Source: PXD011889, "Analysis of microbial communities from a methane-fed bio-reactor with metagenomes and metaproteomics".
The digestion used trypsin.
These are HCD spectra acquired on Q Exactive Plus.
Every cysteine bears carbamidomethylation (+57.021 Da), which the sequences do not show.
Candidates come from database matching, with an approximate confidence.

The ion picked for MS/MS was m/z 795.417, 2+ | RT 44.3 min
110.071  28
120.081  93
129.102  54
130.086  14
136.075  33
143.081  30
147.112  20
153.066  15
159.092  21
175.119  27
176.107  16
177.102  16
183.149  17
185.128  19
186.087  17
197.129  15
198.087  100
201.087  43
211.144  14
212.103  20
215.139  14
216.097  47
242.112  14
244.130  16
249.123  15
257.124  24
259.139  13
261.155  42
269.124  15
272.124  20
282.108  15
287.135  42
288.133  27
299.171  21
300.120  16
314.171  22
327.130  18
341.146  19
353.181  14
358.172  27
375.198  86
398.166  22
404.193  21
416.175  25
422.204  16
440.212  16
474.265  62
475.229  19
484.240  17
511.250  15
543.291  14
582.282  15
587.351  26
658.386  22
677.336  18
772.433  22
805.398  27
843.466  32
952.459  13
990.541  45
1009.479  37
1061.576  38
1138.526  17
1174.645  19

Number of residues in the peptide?
16 residues.

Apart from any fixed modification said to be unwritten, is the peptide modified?
None to report.

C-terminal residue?
Lysine (K)

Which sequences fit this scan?
GSAAELAFANALVNNK - very high

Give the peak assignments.
ion	m/z
immonium F	120.081
y(1)-H2O	129.102
y(1)-NH3	130.086
internal AA	143.081
y(1)	147.112
internal LA	185.128
internal AN	186.087
b(3)-H2O	198.087
internal AE	201.087
b(3)	216.097
y(2)-NH3	244.130
internal ANA	257.124
a(4)	259.139
y(2)	261.155
b(4)-H2O	269.124
internal AAE	272.124
b(4)	287.135
internal NAL	299.171
internal AEL	314.171
y(3)-NH3	358.172
y(3)	375.198
b(5)-H2O	398.166
internal AFAN	404.193
b(5)	416.175
y(4)	474.265
b(6)-H2O	511.250
b(7)-H2O	582.282
y(5)	587.351
y(6)	658.386
y(7)	772.433
y(8)	843.466
y(9)	990.541
y(10)	1061.576
y(11)	1174.645

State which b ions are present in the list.
b3, b4 and b5.